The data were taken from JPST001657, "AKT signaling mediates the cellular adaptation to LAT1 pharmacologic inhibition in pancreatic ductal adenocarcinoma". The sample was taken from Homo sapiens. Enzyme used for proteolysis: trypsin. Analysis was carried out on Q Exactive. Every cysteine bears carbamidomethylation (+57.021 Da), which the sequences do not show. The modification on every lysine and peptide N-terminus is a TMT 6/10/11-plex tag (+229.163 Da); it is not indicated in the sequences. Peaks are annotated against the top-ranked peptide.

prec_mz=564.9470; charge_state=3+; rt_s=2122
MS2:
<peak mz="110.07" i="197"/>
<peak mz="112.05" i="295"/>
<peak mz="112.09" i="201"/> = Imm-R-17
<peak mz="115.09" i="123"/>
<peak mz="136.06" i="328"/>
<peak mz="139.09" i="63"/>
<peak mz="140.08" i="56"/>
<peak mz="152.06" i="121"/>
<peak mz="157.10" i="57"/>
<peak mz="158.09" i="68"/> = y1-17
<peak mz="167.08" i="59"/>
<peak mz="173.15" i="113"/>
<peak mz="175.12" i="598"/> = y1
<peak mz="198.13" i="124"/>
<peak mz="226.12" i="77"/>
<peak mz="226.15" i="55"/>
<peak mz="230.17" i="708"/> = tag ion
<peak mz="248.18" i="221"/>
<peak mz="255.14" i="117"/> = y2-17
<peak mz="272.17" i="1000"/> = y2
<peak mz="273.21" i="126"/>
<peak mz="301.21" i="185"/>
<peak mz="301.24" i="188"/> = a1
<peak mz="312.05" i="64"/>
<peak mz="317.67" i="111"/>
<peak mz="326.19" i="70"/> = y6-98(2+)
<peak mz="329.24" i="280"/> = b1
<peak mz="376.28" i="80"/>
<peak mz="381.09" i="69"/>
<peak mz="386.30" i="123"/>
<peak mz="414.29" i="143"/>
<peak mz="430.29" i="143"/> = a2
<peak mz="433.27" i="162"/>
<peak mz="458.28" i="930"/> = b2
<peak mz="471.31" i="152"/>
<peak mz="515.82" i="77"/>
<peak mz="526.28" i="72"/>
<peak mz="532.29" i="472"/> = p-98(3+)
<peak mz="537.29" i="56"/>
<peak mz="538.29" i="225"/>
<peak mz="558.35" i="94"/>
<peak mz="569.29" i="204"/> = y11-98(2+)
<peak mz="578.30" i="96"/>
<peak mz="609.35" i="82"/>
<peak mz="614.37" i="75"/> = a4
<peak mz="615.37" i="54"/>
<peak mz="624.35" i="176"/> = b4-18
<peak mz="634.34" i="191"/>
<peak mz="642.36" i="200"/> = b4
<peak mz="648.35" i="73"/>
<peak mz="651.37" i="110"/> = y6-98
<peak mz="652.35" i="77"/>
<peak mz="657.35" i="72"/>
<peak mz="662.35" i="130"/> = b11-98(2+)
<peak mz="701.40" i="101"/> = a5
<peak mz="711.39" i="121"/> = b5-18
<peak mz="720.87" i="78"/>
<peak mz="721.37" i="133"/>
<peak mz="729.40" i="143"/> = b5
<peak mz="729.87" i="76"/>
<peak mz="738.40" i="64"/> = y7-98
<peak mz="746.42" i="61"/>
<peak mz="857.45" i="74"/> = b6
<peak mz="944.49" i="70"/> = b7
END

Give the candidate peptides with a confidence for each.
1) VEPSSQSPGRS[+79.9663]PR (fairly confident)